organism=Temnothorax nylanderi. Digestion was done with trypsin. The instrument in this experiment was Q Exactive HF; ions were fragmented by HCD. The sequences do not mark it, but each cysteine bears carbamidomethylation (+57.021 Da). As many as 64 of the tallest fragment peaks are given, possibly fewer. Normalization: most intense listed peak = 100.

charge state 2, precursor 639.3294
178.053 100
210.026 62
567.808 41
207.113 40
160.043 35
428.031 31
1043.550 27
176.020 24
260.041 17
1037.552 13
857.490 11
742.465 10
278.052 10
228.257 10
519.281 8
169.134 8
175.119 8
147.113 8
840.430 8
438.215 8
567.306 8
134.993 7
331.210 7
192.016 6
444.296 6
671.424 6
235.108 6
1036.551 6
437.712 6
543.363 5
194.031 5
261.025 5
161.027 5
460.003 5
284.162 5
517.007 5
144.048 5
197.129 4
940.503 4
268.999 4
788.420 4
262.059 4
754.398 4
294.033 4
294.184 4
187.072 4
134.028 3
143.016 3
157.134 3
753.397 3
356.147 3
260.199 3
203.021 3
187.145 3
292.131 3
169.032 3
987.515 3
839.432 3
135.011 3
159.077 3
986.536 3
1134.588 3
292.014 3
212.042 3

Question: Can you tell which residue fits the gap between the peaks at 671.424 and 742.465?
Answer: Gap of 71.041 observed, consistent with residue mass 71.037 for alanine (A).

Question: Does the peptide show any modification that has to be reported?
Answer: No reportable modification.

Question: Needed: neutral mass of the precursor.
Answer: Applying (m/z − 1.00728) × 2 yields 1276.644 Da.

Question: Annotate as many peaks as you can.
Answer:
| m/z | ion |
|---|---|
| 175.119 | y1 |
| 207.113 | a2 |
| 235.108 | b2 |
| 292.131 | b3 |
| 331.210 | y3 |
| 444.296 | y4 |
| 543.363 | y5 |
| 671.424 | y6 |
| 742.465 | y7 |
| 857.490 | y8 |
| 986.536 | y9 |
| 1043.550 | y10 |

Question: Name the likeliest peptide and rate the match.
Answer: SFGEDAQVIGVR
Certainty: 99%

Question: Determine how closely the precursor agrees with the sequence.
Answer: Theoretical m/z = 639.3279, thus error = +2.4 ppm.

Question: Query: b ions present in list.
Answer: b2 and b3.

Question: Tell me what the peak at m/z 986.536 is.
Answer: Assignment for m/z 986.536: y9, i.e. the last 9 residues (EDAQVIGVR), charge 1+.

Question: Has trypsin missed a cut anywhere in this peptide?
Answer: Zero missed sites.